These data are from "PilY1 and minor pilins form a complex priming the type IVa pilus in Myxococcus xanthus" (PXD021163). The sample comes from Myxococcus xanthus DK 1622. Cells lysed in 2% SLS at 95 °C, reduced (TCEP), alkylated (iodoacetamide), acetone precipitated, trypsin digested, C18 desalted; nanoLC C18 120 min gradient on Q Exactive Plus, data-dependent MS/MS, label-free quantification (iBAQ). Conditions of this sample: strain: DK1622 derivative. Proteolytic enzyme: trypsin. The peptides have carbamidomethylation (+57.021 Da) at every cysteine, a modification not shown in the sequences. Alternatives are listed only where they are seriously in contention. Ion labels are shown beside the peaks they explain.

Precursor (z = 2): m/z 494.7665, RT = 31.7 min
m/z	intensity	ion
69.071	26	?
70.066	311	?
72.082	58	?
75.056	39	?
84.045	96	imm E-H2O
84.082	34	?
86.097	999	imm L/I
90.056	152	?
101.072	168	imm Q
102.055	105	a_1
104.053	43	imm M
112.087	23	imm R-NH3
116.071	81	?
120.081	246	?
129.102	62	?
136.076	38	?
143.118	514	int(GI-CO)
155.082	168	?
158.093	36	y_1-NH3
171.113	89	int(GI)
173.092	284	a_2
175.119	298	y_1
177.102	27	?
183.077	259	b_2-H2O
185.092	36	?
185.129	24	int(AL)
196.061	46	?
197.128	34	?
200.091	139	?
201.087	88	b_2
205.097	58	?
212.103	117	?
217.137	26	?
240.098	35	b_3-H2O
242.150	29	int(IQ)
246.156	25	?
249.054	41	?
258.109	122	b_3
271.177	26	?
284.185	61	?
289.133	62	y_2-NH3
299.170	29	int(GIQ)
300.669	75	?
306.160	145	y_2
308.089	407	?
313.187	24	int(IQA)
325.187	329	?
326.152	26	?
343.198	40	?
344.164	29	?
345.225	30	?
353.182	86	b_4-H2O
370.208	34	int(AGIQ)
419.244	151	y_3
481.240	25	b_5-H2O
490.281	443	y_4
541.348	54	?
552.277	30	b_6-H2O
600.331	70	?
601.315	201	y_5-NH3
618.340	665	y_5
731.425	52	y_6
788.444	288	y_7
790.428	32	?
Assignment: EAGIQALMR
Reliability: firm
Calculated monoisotopic mass: 987.5172 Da
Matched intensity: 65%
Bonds covered: 7 of 8
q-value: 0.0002
Protein: Peptidyl-dipeptidase Dcp (dcp, Q1DA16)
Residues: 711-719
Organism: Myxococcus xanthus